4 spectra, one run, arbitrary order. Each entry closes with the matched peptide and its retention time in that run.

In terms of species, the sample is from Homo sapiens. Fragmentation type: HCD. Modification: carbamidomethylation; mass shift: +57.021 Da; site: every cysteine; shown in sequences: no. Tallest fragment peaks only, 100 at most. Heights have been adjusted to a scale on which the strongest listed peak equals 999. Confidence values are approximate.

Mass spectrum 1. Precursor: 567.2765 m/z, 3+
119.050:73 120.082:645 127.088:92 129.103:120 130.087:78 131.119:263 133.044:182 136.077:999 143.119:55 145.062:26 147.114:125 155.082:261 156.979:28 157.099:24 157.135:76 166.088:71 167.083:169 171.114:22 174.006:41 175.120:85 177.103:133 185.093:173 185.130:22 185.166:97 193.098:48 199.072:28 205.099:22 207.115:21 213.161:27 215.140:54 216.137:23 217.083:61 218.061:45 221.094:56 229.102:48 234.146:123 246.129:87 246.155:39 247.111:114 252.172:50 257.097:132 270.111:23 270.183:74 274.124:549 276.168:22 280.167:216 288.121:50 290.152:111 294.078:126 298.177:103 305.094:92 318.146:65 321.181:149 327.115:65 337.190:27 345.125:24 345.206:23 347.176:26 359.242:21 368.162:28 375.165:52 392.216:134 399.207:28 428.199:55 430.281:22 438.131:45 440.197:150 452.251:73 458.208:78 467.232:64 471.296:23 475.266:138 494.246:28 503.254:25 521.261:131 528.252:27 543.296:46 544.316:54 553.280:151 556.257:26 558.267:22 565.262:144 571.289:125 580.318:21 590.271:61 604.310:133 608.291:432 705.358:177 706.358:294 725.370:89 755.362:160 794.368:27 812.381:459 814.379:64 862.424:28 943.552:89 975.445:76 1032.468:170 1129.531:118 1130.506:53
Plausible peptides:
  ICPSIPGYGFSEASSK (99%)
Peaks accounted for: y(1) at 147.114, y(2) at 234.146, y(3) at 321.181, y(4) at 392.216, y(5) at 521.261, y(6) at 608.291, y(7) at 755.362, y(8) at 812.381, y(9) at 975.445, y(10) at 1032.468, y(11) at 1129.531, y(11)++ at 565.262, b(2) at 274.124, b(4) at 458.208, b(5) at 571.289, b(7) at 725.370, y(1)-H2O at 129.103, y(1)-NH3 at 130.087, y(2)-H2O at 216.137, y(5)-H2O at 503.254, y(8)-H2O at 794.368, y(11)-H2O++ at 556.257, b(4)-H2O at 440.197, b(5)-H2O at 553.280, a(2) at 246.129, a(5) at 543.296, internal PG-CO at 127.088, internal PG at 155.082, internal PS-CO at 157.099, internal PS-H2O at 167.083, internal GF-CO at 177.103, internal PS at 185.093, internal GY-CO at 193.098, internal SE-H2O at 199.072, internal GF at 205.099, internal SE at 217.083, internal GY at 221.094, internal SEA-H2O at 270.111, internal PSI-H2O at 280.167, internal SEA at 288.121, internal PSI at 298.177, internal PGY at 318.146, internal CPS-H2O at 327.115, internal CPS at 345.125, internal YGF at 368.162, internal PGYG at 375.165, internal PSIPG at 452.251, imm F at 120.082, imm C(cam) at 133.044, imm Y at 136.077
RT: 111.9 min

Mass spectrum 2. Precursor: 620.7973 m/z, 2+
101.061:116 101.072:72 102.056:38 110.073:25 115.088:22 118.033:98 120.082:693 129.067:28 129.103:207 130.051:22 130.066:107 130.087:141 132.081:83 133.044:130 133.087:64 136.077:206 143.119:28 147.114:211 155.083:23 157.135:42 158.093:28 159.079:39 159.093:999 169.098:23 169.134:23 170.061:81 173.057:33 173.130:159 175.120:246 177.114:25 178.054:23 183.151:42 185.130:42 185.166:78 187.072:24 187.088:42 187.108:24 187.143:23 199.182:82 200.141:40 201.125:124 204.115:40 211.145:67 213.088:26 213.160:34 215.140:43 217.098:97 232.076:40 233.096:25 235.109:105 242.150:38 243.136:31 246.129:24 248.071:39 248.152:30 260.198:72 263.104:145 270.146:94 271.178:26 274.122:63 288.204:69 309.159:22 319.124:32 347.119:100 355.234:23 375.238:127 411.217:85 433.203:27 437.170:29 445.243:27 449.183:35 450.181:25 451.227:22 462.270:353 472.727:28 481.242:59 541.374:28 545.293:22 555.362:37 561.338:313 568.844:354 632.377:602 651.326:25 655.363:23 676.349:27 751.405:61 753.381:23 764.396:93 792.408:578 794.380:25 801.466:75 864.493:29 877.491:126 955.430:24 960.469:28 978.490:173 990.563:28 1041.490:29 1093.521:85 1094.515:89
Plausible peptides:
  FDWCAVSSIR (99%)
Peaks accounted for: y(1) at 175.120, y(2) at 288.204, y(3) at 375.238, y(4) at 462.270, y(5) at 561.338, y(6) at 632.377, y(7) at 792.408, y(8) at 978.490, y(9) at 1093.521, b(2) at 263.104, b(3) at 449.183, y(1)-NH3 at 158.093, y(2)-NH3 at 271.178, y(4)-NH3 at 445.243, a(2) at 235.109, internal VS-H2O at 169.098, internal SI-CO at 173.130, internal VS at 187.108, internal SI at 201.125, internal CA at 232.076, internal WC-CO at 319.124, internal WC at 347.119, imm F at 120.082, imm C(cam) at 133.044, imm W at 159.093, y(9) 13C at 1094.515
RT: 133.5 min

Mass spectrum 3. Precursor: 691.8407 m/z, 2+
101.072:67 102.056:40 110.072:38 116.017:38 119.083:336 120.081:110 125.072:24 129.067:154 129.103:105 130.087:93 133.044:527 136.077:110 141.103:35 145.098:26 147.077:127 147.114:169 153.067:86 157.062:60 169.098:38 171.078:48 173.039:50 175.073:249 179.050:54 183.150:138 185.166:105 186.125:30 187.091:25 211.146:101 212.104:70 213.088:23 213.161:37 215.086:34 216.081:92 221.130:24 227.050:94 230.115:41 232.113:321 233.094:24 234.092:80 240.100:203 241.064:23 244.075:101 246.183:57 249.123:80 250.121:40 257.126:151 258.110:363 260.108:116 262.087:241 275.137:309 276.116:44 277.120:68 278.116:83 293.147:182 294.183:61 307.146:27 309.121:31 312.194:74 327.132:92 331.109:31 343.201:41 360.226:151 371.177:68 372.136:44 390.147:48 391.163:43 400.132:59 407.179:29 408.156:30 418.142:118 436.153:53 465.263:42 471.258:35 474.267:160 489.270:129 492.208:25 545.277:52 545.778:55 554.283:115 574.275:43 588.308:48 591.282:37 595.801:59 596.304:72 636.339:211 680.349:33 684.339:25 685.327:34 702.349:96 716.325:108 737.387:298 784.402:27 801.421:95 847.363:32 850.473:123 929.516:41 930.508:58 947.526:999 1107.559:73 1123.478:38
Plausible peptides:
  SSTCPLTFENVK (99%)
Peaks accounted for: y(1) at 147.114, y(2) at 246.183, y(3) at 360.226, y(4) at 489.270, y(5) at 636.339, y(6) at 737.387, y(7) at 850.473, y(8) at 947.526, y(8)++ at 474.267, y(9) at 1107.559, y(9)++ at 554.283, b(2) at 175.073, b(4) at 436.153, y(1)-H2O at 129.103, y(1)-NH3 at 130.087, y(3)-NH3 at 343.201, y(4)-H2O at 471.258, y(8)-H2O at 929.516, y(8)-NH3 at 930.508, y(8)-H2O++ at 465.263, y(9)-H2O++ at 545.277, y(10)-H2O++ at 595.801, b(2)-H2O at 157.062, b(3)-H2O at 258.110, b(4)-H2O at 418.142, a(2) at 147.077, a(4) at 408.156, internal PL-CO at 183.150, internal PL at 211.146, internal TF-CO at 221.130, internal TC-CO at 234.092, internal TC-H2O at 244.075, internal TF at 249.123, internal TC at 262.087, internal FE at 277.120, internal PLT-H2O at 294.183, internal PLT at 312.194, internal CPL at 371.177, internal FEN at 391.163, internal TFEN at 492.208, internal PLTFE at 588.308, internal PLTFEN at 702.349, imm E at 102.056, imm F at 120.081, imm C(cam) at 133.044, y(9)-H2O++ 13C at 545.778, y(10)-H2O++ 13C at 596.304
RT: 80.7 min

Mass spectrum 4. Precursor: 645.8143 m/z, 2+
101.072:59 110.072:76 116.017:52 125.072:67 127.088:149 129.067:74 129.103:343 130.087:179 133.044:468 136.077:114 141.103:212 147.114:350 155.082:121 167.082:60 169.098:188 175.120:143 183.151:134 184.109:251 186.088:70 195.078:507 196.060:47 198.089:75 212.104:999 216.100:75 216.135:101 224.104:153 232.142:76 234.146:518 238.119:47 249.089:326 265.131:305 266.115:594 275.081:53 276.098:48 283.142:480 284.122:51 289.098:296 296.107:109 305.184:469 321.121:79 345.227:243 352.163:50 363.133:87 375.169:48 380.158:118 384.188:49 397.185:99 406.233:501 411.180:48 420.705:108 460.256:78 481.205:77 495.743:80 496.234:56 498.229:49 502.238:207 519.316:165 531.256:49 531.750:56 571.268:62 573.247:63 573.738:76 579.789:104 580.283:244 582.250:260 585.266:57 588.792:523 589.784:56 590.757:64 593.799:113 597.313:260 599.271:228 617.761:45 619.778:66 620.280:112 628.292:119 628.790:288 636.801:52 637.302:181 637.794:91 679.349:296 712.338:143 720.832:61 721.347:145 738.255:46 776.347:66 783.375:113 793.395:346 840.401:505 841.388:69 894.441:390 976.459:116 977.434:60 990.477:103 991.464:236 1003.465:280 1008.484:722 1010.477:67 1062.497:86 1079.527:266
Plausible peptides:
  NPANTNCLTASK (99%)
Peaks accounted for: y(1) at 147.114, y(2) at 234.146, y(3) at 305.184, y(4) at 406.233, y(5) at 519.316, y(6) at 679.349, y(7) at 793.395, y(8) at 894.441, y(9) at 1008.484, y(10) at 1079.527, y(11)++ at 588.792, b(2) at 212.104, b(3) at 283.142, b(4) at 397.185, b(5) at 498.229, y(1)-H2O at 129.103, y(1)-NH3 at 130.087, y(2)-H2O at 216.135, y(9)-H2O at 990.477, y(9)-NH3 at 991.464, y(9)-H2O++ at 495.743, y(9)-NH3++ at 496.234, y(10)-NH3 at 1062.497, y(10)-H2O++ at 531.256, y(10)-NH3++ at 531.750, y(11)-H2O++ at 579.789, y(11)-NH3++ at 580.283, b(2)-NH3 at 195.078, b(3)-H2O at 265.131, b(3)-NH3 at 266.115, b(4)-NH3 at 380.158, b(5)-NH3 at 481.205, a(2) at 184.109, precursor-NH3++ at 637.302, internal PA-CO at 141.103, internal PA at 169.098, internal AN at 186.088, internal NT-H2O at 198.089, internal NT at 216.100, internal NC at 275.081, internal CLT at 375.169, internal PANT at 384.188, imm C(cam) at 133.044
RT: 27.9 min